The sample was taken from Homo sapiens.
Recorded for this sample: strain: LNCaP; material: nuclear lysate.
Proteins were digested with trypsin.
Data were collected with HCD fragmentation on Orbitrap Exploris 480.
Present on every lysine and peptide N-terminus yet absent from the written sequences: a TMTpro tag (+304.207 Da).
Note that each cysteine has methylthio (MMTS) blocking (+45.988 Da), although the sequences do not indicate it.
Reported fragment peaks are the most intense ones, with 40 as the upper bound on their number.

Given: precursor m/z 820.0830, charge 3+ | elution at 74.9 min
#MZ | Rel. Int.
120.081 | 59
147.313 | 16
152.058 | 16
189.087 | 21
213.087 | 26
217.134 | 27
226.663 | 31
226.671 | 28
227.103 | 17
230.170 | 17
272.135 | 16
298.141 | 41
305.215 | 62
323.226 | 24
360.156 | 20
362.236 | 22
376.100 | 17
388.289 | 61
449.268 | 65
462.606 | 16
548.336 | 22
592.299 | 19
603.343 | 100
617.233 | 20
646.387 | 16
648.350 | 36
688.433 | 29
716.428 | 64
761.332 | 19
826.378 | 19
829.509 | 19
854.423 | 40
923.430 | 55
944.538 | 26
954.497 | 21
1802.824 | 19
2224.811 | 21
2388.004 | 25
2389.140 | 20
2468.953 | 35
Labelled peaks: 120.081 (F immonium), 305.215 (tag ion), 360.156 (int(DPF)), 362.236 (b1+), 376.100 (int(PCE)), 449.268 (b2+), 592.299 (y5+), 603.343 (b4+), 688.433 (a5+), 716.428 (b5+), 826.378 (int(CEKD)), 829.509 (b6+), 923.430 (int(PCEKD)), 944.538 (b7+)
Proposed peptide: GSPGLLDPCEKDPFDTL, very likely
Elemental formula: C96[13C]14H174N20[15N]4O34S2; Explained intensity: 47%; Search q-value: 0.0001; Species: Homo sapiens; Cleavage: one end was not made by the enzyme